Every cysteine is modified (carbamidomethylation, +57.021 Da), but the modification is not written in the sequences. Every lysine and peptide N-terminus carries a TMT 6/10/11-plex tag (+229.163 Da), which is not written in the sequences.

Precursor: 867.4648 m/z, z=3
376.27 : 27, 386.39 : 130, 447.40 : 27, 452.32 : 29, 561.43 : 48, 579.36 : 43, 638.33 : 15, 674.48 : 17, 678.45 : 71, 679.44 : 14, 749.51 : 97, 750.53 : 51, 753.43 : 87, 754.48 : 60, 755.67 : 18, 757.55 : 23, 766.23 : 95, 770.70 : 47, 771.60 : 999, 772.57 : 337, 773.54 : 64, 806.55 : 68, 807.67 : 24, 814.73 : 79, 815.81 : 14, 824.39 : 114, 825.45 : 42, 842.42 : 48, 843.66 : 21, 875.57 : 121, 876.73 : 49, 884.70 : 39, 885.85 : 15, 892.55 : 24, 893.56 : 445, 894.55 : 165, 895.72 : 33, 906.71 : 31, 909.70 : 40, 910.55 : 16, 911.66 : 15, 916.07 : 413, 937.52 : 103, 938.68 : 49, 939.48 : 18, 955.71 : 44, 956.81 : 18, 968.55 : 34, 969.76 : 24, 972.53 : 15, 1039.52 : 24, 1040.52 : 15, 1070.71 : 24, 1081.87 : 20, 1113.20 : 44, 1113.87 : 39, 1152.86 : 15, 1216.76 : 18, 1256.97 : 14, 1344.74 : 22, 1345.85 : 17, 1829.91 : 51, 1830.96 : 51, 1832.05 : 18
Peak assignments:
| m/z | ion |
|---|---|
| 376.27 | y1 |
| 447.40 | y2 |
| 771.60 | y5 |
| 386.39 | y5++ |
| 884.70 | y6 |
| 955.71 | y7 |
| 1070.71 | y8 |
| 579.36 | b3 |
| 678.45 | b4 |
| 749.51 | b5 |
| 806.55 | b6 |
| 893.56 | b7 |
| 1216.76 | b10 |
| 1344.74 | b11 |
| 766.23 | b12++ |
| 1829.91 | b15 |
| 1113.20 | b19++ |
| 753.43 | y5-H2O |
| 875.57 | b7-H2O |
| 906.71 | b15-H2O++ |
| 679.44 | b4 iso1 |
| 750.53 | b5 iso1 |
| 772.57 | y5 iso1 |
| 807.67 | b6 iso1 |
| 876.73 | b7-H2O iso1 |
| 885.85 | y6 iso1 |
| 894.55 | b7 iso1 |
| 956.81 | y7 iso1 |
| 1345.85 | b11 iso1 |
| 1830.96 | b15 iso1 |
Interpretation: SFDVAGSPPEQWDAIPLNAK (near certain, 99%)
Calculated monoisotopic mass: 2599.3688 Da
Backbone bonds with an ion: 13 of 19
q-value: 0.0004
Species: Pelagomonas calceolata
Precursor neutral mass: 2599.373 Da
Order taken from the database: S1-D3, P8-E10, P16-N18

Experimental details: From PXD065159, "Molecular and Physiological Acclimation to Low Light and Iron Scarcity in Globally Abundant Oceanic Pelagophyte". Source organism: Pelagomonas calceolata. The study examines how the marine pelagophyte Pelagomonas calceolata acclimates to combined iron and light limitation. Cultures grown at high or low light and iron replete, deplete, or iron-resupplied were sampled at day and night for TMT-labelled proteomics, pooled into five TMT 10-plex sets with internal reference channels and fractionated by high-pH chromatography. Recorded for this sample: strain: CCMP1756; material: cells; medium: Aquil synthetic seawater; mixed conditions: iron replete, deplete and resupply at high and low light, day and night, plus pooled reference; fraction: 9. Digestion of the proteins employed trypsin. Spectra were recorded on LTQ Orbitrap Velos using CID fragmentation. Expect fragment mass errors of up to 0.5 m/z.